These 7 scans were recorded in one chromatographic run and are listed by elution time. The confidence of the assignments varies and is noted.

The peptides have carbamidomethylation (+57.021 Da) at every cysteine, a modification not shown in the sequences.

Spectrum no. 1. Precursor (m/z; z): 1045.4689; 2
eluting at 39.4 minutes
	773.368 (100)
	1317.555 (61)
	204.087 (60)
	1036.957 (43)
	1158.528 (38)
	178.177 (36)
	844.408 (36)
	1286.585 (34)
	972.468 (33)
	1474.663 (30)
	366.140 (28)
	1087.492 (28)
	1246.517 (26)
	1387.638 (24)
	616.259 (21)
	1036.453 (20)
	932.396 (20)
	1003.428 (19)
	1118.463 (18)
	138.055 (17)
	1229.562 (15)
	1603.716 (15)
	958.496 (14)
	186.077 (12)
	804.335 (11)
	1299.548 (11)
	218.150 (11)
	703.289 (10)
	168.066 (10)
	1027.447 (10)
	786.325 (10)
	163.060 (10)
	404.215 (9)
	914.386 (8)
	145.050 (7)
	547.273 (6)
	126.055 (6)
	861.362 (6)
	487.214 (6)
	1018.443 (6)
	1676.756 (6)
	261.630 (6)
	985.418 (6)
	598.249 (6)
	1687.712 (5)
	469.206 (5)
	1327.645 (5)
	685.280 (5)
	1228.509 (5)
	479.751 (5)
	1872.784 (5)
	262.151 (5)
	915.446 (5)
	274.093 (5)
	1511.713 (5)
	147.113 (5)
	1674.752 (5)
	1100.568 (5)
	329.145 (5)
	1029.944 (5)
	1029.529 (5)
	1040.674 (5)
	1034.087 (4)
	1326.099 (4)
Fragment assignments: y1 +K = 147.113, y2 +A = 218.150, y4 +GE = 404.215, y5 +E(me) = 547.273, y7 +PE = 773.368, y8 +A = 844.408, y9 +A = 915.446, y10 +G = 972.468, y11 +D = 1087.492, y12 +A = 1158.528, y13 +A = 1229.562, y14 +G = 1286.585, y15 +T = 1387.638, y16 +S = 1474.663, y17 +E = 1603.716, y18 +A = 1674.752, b4 = 329.145, b6 +SA = 487.214, b7 +E = 616.259, b8 +S = 703.289, b9 +T = 804.335, b10 +G = 861.362, b11 +A = 932.396, b12 +A = 1003.428, b13 +D = 1118.463, b15 +GA = 1246.517, b16 +A = 1317.555, b21 = 1872.784, b6-H2O = 469.206, b7-H2O = 598.249, b8-H2O = 685.280, b9-H2O = 786.325, b11-H2O = 914.386, b12-H2O = 985.418, b15-H2O = 1228.509, b16-H2O = 1299.548, prec-H2O²⁺ = 1036.453, prec-NH3²⁺ = 1036.957
Putative peptide: AGEASAESTGAADGAAPEE(me)GEAK
How sure: 85%
Modified residues: methylation on E19; Mass error: +7.1 ppm; Share of listed intensity explained: 72%

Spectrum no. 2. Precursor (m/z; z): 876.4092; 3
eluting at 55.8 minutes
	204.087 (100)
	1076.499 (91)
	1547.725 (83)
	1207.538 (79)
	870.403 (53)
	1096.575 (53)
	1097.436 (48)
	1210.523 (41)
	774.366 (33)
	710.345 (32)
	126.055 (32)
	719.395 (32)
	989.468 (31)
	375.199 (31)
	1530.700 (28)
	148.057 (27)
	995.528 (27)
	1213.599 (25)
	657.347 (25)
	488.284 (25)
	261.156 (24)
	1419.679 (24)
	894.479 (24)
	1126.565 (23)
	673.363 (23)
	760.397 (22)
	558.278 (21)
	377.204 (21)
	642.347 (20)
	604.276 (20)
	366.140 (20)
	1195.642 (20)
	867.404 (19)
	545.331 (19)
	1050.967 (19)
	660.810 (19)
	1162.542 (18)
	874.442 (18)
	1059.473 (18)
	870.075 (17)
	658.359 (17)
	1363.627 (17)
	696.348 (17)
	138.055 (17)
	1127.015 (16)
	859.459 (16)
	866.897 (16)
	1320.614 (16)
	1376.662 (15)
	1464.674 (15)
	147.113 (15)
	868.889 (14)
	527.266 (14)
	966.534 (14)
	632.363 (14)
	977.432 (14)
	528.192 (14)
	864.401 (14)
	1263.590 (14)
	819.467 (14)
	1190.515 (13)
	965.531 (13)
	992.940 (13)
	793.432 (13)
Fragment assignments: y1 +K = 147.113, y2 +N = 261.156, y3 +N = 375.199, y4 +L = 488.284, y6 +GQ = 673.363, y7 +S = 760.397, y8 +N = 874.442, y9 +D = 989.468, y10 +S = 1076.499, y11 +M = 1207.538, y11²⁺ = 604.276, y13 +GV = 1363.627, y14 +T = 1464.674, y19²⁺ = 992.940, b6 = 642.347, b11 = 1162.542, b12 +T = 1263.590, b13 +G = 1320.614, b13²⁺ = 660.810, b14 +V = 1419.679, b14²⁺ = 710.345, b19²⁺ = 977.432, y10-NH3 = 1059.473, y11-NH3 = 1190.515, prec-H2O³⁺ = 870.075, prec-NH3³⁺ = 870.403
Putative peptide: EKN(deam)GLVSSCSVTGVMSDNSGQLNNK picked at isotope +1
How sure: 90%
Modified residues: deamidation on N3; Share of listed intensity explained: 41%

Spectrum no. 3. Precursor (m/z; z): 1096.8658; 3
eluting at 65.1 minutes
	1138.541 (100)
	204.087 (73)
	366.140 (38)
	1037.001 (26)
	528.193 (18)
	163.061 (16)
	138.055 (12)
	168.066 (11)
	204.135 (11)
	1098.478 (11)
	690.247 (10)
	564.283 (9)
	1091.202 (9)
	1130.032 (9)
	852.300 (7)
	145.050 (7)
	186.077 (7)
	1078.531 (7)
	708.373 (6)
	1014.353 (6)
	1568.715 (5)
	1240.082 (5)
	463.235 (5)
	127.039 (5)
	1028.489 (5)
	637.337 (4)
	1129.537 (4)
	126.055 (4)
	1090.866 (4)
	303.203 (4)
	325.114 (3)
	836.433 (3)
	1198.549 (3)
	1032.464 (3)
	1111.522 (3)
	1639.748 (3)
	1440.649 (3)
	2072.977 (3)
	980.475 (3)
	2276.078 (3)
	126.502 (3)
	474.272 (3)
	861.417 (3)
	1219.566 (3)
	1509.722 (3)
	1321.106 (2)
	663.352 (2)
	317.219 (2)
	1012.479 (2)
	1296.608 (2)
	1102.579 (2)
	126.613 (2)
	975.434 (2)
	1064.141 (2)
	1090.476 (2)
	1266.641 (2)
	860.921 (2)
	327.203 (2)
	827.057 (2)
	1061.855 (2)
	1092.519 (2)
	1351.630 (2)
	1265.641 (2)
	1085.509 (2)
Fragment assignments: y3 +GLK = 317.219, y10 = 1102.579, y11 +Y = 1265.641, b10 = 1098.478, b13 +PGV = 1351.630, b16²⁺ +QLQ = 860.921, b19²⁺ +SN(deam)T = 1012.479, prec-H2O³⁺ = 1090.866, b16²⁺ isotope = 861.417, prec-H2O³⁺ isotope = 1091.202, y11 isotope = 1266.641
Putative peptide: FEGEPATHTQPGVQLQSN(deam)TYDLQESNVGLK
How sure: 20%
Also possible: FEGEPATHTQPGVQLQ(deam)SNTYDLQESNVGLK (prob. 10%); FEGEPATHTQPGVQLQSNTYDLQESNVGLK picked at isotope +1 (prob. 10%); FEGEPATHTQPGVQ(deam)LQSNTYDLQESNVGLK (prob. 10%)

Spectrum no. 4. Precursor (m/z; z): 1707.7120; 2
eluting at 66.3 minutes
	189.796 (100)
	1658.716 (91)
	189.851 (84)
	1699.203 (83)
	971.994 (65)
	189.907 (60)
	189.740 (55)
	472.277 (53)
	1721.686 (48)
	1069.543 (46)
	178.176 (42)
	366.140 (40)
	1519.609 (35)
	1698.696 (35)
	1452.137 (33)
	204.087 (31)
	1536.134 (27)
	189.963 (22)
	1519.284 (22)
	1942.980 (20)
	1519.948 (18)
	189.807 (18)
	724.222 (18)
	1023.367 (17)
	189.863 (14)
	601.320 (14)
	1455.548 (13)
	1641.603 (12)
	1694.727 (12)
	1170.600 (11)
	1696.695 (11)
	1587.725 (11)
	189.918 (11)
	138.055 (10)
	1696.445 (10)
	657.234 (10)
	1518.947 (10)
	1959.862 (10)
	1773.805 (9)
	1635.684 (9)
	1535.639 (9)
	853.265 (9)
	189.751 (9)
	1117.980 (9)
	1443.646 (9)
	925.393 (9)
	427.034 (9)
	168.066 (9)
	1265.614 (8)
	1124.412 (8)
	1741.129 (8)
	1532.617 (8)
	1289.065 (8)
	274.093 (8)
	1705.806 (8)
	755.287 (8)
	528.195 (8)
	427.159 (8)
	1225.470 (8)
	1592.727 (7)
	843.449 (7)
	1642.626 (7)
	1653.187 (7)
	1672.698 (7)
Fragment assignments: none
Putative peptide: unknown

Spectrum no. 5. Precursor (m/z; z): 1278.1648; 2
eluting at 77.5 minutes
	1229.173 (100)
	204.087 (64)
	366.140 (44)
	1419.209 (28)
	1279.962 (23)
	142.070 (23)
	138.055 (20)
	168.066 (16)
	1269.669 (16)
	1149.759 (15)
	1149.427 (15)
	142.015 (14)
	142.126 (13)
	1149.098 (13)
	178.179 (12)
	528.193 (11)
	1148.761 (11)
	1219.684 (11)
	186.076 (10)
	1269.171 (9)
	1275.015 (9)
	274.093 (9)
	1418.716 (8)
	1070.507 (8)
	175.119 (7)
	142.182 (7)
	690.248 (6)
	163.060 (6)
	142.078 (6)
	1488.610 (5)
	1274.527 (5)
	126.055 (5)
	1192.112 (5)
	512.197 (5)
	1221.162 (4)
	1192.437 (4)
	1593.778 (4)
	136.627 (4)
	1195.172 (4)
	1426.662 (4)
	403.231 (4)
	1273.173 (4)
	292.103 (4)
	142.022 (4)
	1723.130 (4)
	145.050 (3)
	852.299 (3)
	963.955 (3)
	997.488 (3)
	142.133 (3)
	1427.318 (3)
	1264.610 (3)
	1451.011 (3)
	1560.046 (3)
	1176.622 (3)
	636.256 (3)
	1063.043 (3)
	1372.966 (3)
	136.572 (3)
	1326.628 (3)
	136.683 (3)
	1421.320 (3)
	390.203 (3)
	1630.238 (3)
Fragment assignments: y1 +R = 175.119, y3 +ID = 403.231, y11 = 1219.684, b9-H3PO4 = 997.488, prec-H3PO4²⁺ = 1229.173, prec-H2O²⁺ = 1269.171, prec-NH3²⁺ = 1269.669
Putative peptide: S(ph)QVETEDLILKPGVVHVIDIDR
How sure: 40%
Also possible: M(ox)VGPGGGVPLENANPLIYRRSGER (prob. 10%)
Different peptides fit this precursor.

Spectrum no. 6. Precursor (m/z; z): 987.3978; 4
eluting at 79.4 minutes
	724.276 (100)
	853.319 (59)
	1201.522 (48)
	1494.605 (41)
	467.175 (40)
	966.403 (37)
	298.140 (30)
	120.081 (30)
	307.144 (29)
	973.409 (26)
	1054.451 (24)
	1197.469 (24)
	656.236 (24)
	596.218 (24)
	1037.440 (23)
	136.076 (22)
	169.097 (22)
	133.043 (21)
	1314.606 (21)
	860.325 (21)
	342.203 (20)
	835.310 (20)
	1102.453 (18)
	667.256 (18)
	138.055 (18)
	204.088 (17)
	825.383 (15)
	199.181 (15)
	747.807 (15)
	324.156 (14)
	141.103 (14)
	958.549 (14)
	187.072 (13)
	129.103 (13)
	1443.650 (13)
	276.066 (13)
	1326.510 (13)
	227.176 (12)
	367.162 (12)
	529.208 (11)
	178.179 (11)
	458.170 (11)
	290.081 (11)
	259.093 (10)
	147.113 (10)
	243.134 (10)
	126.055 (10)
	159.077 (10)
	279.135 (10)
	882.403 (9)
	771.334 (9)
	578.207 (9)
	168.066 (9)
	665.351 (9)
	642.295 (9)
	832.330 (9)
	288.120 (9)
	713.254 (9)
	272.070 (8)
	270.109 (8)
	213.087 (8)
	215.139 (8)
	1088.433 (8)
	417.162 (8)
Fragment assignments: y1 +K = 147.113, y2 +C = 307.144, y3 +C = 467.175, y4 +E = 596.218, y5 +A = 667.256, y6 +G = 724.276, y7 +E = 853.319, y8 +L = 966.403, y9 +A = 1037.440, y10 +C = 1197.469, y11 +E = 1326.510, y13 +PA = 1494.605, y13²⁺ = 747.807, b2 +LL = 227.176, b3 +D = 342.203, b6 +PPE = 665.351, b7 +C = 825.383, b8 +G = 882.403, b10 +N(deam)G = 1054.451, b11 +F = 1201.522, b12 +I = 1314.606, b13 +E = 1443.650, y1-H2O = 129.103, y4-H2O = 578.207, y7-H2O = 835.310, a2 = 199.181, int PA-CO = 141.103, int TG = 159.077, int PA = 169.097, int GE = 187.072, int DP = 213.087, int IE-CO = 215.139, int IE = 243.134, int EE = 259.093, int ETG-H2O = 270.109, int EC-H2O = 272.070, int CD = 276.066, int ETG = 288.120, int EC = 290.081, int PAE = 298.140, int PPE = 324.156, int ETGE = 417.162, int PAEC = 458.170, int PAECA = 529.208, int PAECAL = 642.295, int PPECGN(deam) = 656.236, immonium F = 120.081, immonium C(cam) = 133.043
Putative peptide: LLDPPECGN(deam)GFIETGEECDCGTPAECALEGAECCK
How sure: 95%
Modified residues: deamidation on N9; Mass error: +4.2 ppm; Share of listed intensity explained: 81%

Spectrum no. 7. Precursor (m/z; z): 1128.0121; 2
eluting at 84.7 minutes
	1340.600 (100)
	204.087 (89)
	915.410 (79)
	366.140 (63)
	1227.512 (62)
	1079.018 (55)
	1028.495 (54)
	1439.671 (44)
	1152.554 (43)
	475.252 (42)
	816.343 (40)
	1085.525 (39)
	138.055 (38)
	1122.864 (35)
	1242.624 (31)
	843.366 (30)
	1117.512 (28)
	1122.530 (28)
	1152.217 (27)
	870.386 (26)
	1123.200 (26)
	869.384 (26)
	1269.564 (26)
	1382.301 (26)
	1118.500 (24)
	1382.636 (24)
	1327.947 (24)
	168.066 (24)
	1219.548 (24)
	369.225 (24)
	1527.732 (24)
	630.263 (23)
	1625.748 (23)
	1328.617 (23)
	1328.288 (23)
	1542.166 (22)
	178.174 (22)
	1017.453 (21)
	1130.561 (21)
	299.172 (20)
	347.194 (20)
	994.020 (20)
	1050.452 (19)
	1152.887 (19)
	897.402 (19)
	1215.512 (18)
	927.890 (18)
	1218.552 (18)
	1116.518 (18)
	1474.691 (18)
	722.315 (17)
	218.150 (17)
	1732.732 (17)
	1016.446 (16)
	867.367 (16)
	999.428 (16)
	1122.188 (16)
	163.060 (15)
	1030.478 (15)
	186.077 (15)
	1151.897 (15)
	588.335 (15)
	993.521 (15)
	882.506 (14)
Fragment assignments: y2 +AK = 218.150, y3 +E = 347.194, y4 +Q = 475.252, y5 +I = 588.335, y10 = 1227.512, y11 +I = 1340.600, y12 +V = 1439.671, y13 +W = 1625.748, b5 = 630.263, b6 +W = 816.343, b7 +V = 915.410, b8 +I = 1028.495, y9-H3PO4 = 1030.478, y11-H3PO4 = 1242.624, y14-NH3²⁺ = 869.384, b7-H2O = 897.402, prec-H3PO4²⁺ = 1079.018
Putative peptide: ELEEEWVIVS(ph)DEEIQEAK
How sure: 95%
Modified residues: phosphorylation on S10; Mass error: +7.4 ppm; Share of listed intensity explained: 36%

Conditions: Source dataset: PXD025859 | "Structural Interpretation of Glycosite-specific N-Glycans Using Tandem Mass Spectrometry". Experimental condition: organism: Mus musculus; material: brain; treatment: hexosaminidase. Enzyme: trypsin. Instrument: Orbitrap Fusion Lumos, HCD.